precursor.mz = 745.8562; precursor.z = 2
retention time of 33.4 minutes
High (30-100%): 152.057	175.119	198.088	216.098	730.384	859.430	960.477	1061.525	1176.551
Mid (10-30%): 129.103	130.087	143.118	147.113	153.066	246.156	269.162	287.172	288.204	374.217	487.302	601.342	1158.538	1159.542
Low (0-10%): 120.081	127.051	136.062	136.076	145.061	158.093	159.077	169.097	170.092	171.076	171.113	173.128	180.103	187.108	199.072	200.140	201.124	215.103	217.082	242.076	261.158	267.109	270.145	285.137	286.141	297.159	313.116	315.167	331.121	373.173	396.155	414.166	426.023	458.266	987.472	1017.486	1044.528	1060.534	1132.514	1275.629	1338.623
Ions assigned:
b(2)-H2O	127.05
internal-AV-CO	143.12
b(2)	145.06
y(1)-NH3	158.09
internal-SA	159.08
internal-AV	171.11
y(1)	175.12
internal-VD-CO	187.11
b(3)-H2O	198.09
internal-DT-H2O	199.07
internal-VD	215.10
b(3)	216.10
internal-DT	217.08
y(2)	246.16
internal-AVD	286.14
a(4)	287.17
b(4)-H2O	297.16
b(4)	315.17
internal-SAVD	373.17
y(3)	374.22
y(4)	487.30
y(5)	601.34
y(6)	730.38
y(7)	859.43
y(8)	960.48
y(9)	1061.53
y(10)-H2O	1158.54
y(10)-H2O M+1	1159.54
y(10)	1176.55
y(11)	1275.63
Match: GSAVDTTEENLQAR [0.99]
Chemical formula: C59H99N19O26 | Calculated mass: 1489.7009 Da | Share of listed intensity explained: 70% | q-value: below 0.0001 | Source protein: Glutamine-dependent NAD(+) synthetase (nadE, B4EZV9) | Protein's organism: Proteus mirabilis | Order not fixed by the main ion series: G1-S2

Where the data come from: Species in the dataset: Candida albicans and Proteus mirabilis HI4320. Recorded for this sample: strain: HI4320; medium: KBM cell culture medium; treatment: none (unconditioned medium); time: 5 h. The peptides come from proteins digested with trypsin. Instrument used: Q Exactive HF.